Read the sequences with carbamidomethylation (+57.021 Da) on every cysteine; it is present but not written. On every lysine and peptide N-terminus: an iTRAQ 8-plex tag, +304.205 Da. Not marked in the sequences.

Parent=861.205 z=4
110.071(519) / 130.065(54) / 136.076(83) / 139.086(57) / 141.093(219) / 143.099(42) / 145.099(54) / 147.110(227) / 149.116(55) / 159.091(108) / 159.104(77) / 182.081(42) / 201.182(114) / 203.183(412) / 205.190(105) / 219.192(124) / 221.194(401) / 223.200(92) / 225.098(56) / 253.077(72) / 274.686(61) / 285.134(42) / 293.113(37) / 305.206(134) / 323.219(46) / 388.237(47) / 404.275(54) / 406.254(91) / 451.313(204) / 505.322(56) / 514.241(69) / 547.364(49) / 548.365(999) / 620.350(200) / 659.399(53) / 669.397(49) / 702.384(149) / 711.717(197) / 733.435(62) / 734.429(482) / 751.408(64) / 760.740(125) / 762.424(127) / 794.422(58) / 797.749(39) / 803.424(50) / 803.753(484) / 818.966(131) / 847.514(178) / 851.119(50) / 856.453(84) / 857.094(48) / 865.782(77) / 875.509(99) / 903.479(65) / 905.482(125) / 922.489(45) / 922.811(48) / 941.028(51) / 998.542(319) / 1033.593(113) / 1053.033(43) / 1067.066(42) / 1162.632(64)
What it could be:
- TVDLGDKGEIIMDHFEWLGEPK [strong]
PTMs: only the fixed ones
Molecular formula: C135[13C]21H245N36[15N]3O45S
Share of listed intensity explained: 61%
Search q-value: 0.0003
From protein: Endoribonuclease-like protein (C7M84_000958, A0A423TV46)
Precursor neutral mass: 3440.791 Da
Fragment assignments: imm H = 110.071, imm W = 159.091, y2 2+ = 274.686, internal-HF = 285.134, b1 = 406.254, y1 = 451.313, b2 = 505.322, y2 = 548.365, b3 = 620.350, y3-H2O = 659.399, b7 2+ = 669.397, b14 3+ = 711.717, b4 = 733.435, y4 = 734.429, b15 3+ = 760.740, b9 2+ = 762.424, b16 3+ = 803.753, b10 2+ = 818.966, y5 = 847.514, b17 3+ = 865.782, b11 2+ = 875.509, b18 3+ = 903.479, b6 = 905.482, b19 3+ = 922.489, b12 2+ = 941.028, b13 2+ = 998.542, y6 = 1033.593, y15 2+ = 1053.033, b14 2+ = 1067.066, y7 = 1162.632

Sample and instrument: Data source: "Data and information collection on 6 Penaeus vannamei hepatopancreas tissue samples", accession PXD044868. The sample comes from Penaeus vannamei. Conditions of this sample: material: hepatopancreas; treatment: white spot syndrome virus infection; time: 12 h post infection. Protease for the digest: trypsin. Instrument of acquisition: Q Exactive HF.